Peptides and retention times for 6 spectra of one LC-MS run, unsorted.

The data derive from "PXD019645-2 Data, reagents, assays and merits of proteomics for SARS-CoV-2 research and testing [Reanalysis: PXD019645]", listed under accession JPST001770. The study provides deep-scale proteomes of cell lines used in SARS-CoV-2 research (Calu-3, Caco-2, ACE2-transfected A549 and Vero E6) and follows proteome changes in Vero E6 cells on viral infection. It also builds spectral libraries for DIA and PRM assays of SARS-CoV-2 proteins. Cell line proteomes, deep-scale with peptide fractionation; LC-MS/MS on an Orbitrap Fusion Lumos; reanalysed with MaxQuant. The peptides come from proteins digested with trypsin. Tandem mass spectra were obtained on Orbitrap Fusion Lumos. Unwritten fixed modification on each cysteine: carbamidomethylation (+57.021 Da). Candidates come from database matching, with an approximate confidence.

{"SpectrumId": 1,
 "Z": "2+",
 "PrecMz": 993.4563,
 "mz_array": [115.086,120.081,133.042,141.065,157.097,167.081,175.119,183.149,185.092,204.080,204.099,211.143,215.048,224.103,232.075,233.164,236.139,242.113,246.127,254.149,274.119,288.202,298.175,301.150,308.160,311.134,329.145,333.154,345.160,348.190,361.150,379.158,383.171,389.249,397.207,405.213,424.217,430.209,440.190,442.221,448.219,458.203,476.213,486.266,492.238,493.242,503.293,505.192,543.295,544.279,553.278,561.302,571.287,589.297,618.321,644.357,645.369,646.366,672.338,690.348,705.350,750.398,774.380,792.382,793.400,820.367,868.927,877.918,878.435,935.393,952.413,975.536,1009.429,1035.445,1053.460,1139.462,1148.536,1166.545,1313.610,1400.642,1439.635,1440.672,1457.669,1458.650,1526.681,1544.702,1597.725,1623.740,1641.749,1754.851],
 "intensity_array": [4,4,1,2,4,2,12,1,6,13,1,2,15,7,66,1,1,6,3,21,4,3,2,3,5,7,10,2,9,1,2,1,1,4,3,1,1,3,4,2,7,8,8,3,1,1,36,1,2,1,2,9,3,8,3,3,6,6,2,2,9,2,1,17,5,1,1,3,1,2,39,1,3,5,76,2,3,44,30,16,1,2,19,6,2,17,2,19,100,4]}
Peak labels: 120.08: immonium F; 133.04: immonium C(cam); 157.10: internal PS-CO; 167.08: internal PS-H2O; 175.12: y1; 183.15: internal LP-CO; 185.09: internal PS; 204.08: a2; 211.14: internal LP; 224.10: internal PSG-H2O; 232.08: b2; 242.11: internal PSG; 246.13: internal CL-CO; 274.12: internal CL; 288.20: y2; 298.18: internal LPS; 329.15: internal PSGS; 345.16: b3; 348.19: internal SFL; 379.16: internal SGSF; 389.25: y3; 405.21: internal GSFL; 458.20: internal CLPS; 476.21: internal PSGSF; 486.27: y4-NH3; 503.29: y4; 589.30: internal PSGSFL; 618.32: y5; 705.35: y6; 774.38: y7-H2O; 792.38: y7; 820.37: b8; 877.92: y16 2+; 935.39: y8-NH3; 952.41: y8; 1035.45: y9-H2O; 1053.46: y9; 1148.54: y10-H2O; 1166.55: y10; 1313.61: y11; 1400.64: y12; 1457.67: y13; 1526.68: y14-H2O; 1544.70: y14; 1623.74: y15-H2O; 1641.75: y15; 1754.85: y16
Proposed peptide: ACLPSGSFLTCSSDNTIR (0.99)
RT (min): 11.7

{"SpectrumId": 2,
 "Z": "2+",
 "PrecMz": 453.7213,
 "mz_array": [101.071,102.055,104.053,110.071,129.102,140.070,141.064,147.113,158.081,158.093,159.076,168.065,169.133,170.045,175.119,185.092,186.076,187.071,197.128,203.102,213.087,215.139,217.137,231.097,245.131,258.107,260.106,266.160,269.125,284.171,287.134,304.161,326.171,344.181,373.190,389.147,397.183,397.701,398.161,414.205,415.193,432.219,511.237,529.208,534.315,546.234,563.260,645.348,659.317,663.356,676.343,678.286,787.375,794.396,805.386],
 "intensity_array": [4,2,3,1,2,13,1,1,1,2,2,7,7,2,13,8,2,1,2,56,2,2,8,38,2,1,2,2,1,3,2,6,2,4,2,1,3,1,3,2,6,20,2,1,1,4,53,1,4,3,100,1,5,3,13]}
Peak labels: 101.07: immonium Q; 102.06: immonium E; 104.05: immonium M; 158.09: y1-NH3; 175.12: y1; 203.10: a2; 213.09: b2-H2O; 217.14: internal LM-CO; 231.10: b2; 245.13: internal LM; 258.11: internal QE; 260.11: internal MQ; 287.13: y2-NH3; 304.16: y2; 326.17: b3-H2O; 344.18: b3; 373.19: internal LMQ; 389.15: internal MQE; 414.21: y3-H2O; 415.19: y3-NH3; 432.22: y3; 546.23: y4-NH3; 563.26: y4; 659.32: y5-NH3; 676.34: y5; 787.38: y6-H2O; 805.39: y6
Proposed peptide: TELMQER (0.99)
RT (min): 5.2

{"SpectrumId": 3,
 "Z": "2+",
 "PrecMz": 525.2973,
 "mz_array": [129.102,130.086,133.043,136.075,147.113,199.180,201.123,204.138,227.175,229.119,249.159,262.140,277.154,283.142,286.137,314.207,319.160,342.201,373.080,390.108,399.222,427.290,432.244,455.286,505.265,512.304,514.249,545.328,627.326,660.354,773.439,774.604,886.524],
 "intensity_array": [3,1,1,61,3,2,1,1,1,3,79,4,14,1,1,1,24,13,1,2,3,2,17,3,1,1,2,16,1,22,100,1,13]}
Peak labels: 129.10: y1-H2O; 130.09: y1-NH3; 136.08: immonium Y; 147.11: y1; 199.18: internal IL-CO; 201.12: internal LD-CO; 227.18: internal IL; 229.12: internal LD; 249.16: a2; 262.14: y2; 277.15: b2; 286.14: internal IGD; 319.16: y3; 342.20: internal ILD; 399.22: internal DIIG; 432.24: y4; 455.29: internal ILDI; 505.27: b4; 545.33: y5; 660.35: y6; 773.44: y7; 886.52: y8
Proposed peptide: YILDIIGDK (0.99)
RT (min): 13.4

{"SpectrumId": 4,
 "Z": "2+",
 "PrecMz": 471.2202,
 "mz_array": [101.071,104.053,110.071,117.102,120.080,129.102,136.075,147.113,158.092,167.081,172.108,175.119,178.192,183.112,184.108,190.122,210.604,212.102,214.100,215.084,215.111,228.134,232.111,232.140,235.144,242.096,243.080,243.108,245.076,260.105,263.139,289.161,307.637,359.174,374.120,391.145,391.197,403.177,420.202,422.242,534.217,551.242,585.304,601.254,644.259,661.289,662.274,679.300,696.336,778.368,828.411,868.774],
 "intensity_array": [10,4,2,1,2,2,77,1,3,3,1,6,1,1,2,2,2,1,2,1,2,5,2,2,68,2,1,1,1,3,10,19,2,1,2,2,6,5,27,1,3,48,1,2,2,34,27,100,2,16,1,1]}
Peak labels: 101.07: immonium Q; 104.05: immonium M; 136.08: immonium Y; 158.09: y1-NH3; 175.12: y1; 210.60: y4 2+; 215.11: y2-NH3; 228.13: internal VQ; 232.11: internal QM-CO; 232.14: y2; 235.14: a2; 260.11: internal QM; 263.14: b2; 289.16: y3; 359.17: internal VQM; 391.15: internal QMM; 391.20: b3; 403.18: y4-NH3; 420.20: y4; 534.22: y5-NH3; 551.24: y5; 662.27: y6-NH3; 679.30: y6; 778.37: y7
Proposed peptide: YVQMMGGR (0.99)
RT (min): 6.2

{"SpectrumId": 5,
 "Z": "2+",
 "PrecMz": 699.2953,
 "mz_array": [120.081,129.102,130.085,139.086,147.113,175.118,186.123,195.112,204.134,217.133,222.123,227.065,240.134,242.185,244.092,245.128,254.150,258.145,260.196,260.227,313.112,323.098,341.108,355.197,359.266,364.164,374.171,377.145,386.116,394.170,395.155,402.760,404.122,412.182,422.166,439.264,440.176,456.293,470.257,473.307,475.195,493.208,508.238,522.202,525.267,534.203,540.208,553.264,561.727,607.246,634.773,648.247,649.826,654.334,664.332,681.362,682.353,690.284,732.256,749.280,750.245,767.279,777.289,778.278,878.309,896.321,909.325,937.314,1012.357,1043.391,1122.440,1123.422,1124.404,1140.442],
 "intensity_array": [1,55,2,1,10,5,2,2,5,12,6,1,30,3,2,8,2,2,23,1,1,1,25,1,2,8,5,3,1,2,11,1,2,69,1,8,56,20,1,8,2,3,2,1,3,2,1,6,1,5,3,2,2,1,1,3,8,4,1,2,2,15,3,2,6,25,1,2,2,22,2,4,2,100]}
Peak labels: 120.08: immonium F; 129.10: y1-H2O; 130.09: y1-NH3; 147.11: y1; 186.12: y2-H2O; 204.13: y2; 240.13: b2-H2O; 258.15: b2; 355.20: b3; 364.16: y3; 374.17: internal PFE; 386.12: internal ECN-H2O; 404.12: internal ECN; 475.20: y4-H2O; 493.21: y4; 522.20: y8 2+; 534.20: internal PFEC; 607.25: y5; 634.77: y10 2+; 648.25: internal PFECN; 690.28: precursor-H2O 2+; 767.28: y6; 777.29: internal PFECNE; 878.31: y7-H2O; 896.32: y7; 1043.39: y8; 1122.44: y9-H2O; 1123.42: y9-NH3; 1140.44: y9
Proposed peptide: EKPFECNECGK (0.99)
RT (min): 4.0

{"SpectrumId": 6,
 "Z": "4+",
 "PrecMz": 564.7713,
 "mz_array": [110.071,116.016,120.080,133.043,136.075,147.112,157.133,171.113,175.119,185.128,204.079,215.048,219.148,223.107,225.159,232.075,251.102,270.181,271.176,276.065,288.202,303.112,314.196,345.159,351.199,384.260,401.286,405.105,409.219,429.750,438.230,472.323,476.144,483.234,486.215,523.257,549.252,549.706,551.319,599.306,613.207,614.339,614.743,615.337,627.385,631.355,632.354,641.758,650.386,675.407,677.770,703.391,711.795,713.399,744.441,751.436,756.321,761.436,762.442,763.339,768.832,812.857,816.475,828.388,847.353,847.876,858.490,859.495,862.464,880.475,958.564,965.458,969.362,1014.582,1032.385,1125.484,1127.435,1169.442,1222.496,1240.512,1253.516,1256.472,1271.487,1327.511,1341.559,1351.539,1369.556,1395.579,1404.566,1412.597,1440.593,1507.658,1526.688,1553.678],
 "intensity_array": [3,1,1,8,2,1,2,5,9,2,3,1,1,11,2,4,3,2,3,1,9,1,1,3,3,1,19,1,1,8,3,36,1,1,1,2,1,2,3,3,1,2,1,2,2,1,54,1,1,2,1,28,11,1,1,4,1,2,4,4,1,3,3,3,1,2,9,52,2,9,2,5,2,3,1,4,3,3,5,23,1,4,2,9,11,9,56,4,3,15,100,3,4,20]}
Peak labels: 110.07: immonium H; 120.08: immonium F; 133.04: immonium C(cam); 157.13: internal AL-CO; 171.11: b2; 175.12: y1; 185.13: internal AL; 204.08: internal AC-CO; 232.08: internal AC; 271.18: y2-NH3; 276.07: internal CD; 288.20: y2; 303.11: internal ACA; 345.16: internal LAC; 384.26: y3-NH3; 401.29: y3; 405.11: internal CDE; 409.22: b4; 472.32: y4; 476.14: internal CDEA; 483.23: b9 2+; 523.26: b5; 632.35: y5; 703.39: y6; 711.80: b13-H2O 2+; 768.83: b14-NH3 2+; 812.86: b15 2+; 816.48: y7; 965.46: b9; 1125.48: b10; 1222.50: b11-H2O; 1240.51: b11; 1341.56: a12; 1351.54: b12-H2O; 1369.56: b12; 1412.60: a13; 1440.59: b13; 1553.68: b14
Proposed peptide: IGTHNGTFHCDEALACALLR (0.99)
RT (min): 11.2